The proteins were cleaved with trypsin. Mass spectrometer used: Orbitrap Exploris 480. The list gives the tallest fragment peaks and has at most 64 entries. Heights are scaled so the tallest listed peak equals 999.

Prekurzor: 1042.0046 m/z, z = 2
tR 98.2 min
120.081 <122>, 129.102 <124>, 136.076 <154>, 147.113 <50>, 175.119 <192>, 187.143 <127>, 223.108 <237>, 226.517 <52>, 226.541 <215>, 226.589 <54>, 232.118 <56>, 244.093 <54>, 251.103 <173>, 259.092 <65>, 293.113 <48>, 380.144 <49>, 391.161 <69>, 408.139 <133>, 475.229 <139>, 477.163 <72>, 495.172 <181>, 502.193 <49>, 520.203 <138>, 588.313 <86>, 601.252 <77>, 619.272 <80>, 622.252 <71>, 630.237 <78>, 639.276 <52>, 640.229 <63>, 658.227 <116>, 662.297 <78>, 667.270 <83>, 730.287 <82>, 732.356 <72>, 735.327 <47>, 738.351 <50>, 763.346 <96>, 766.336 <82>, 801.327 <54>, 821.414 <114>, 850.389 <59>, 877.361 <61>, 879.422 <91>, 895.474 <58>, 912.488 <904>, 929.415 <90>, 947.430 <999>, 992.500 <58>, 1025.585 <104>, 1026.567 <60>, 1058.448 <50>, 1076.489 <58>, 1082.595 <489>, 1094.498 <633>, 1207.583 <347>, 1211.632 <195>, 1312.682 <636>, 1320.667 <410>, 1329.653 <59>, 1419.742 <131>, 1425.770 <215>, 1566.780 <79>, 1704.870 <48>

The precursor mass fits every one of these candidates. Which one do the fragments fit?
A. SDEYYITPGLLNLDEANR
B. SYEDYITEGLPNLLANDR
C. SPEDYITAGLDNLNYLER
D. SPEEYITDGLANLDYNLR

Choice B (SYEDYITEGLPNLLANDR).

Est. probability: 99%
Explained peaks: Y immonium at 136.076; y1 at 175.119; a2 at 223.108; b2 at 251.103; internal-YE at 293.113; b3 at 380.144; internal-YED at 408.139; y4 at 475.229; b4-H2O at 477.163; b4 at 495.172; y5 at 588.313; a5 at 630.237; b5-H2O at 640.229; b5 at 658.227; y8-NH3 at 895.474; y8 at 912.488; y9 at 1025.585; b9 at 1058.448; y10 at 1082.595; y11 at 1211.632; y12 at 1312.682; y13 at 1425.770